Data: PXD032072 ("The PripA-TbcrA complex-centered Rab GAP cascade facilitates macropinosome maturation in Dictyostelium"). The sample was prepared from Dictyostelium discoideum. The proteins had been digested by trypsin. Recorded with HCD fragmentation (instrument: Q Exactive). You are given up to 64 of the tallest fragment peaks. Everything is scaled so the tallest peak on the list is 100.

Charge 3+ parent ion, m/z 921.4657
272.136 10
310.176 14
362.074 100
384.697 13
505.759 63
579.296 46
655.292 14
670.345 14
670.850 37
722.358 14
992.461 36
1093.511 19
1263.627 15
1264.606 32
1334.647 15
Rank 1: RDHM(ox)VLLEFVTAAGITHGMDELYK - fairly confident
Mods: oxidation on M4
Calculated mass: 2761.3568 Da
Bond coverage: 10 of 23
Species: Aequorea victoria
Peak annotations:
272.136 10 b(2)
310.176 14 y(2)
362.074 100 ?
384.697 13 b(6)++
505.759 63 b(8)++
579.296 46 b(9)++
655.292 14 b(5)
670.345 14 b(11)-H2O++
670.850 37 b(11)-NH3++
722.358 14 ?
992.461 36 y(8)
1093.511 19 y(9)
1263.627 15 y(11)
1264.606 32 ?
1334.647 15 y(12)